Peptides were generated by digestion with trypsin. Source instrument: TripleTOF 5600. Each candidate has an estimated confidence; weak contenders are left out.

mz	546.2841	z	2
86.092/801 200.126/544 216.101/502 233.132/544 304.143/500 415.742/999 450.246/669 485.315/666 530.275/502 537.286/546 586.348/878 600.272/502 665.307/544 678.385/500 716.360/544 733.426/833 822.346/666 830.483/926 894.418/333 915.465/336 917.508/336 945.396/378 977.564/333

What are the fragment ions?
415.742 is y7^2; 450.246 is y8-18^2; 485.315 is y4; 537.286 is precursor-18^2; 586.348 is y5; 733.426 is y6; 830.483 is y7; 917.508 is y8

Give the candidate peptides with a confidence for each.
SSSPFTPLQK (99%)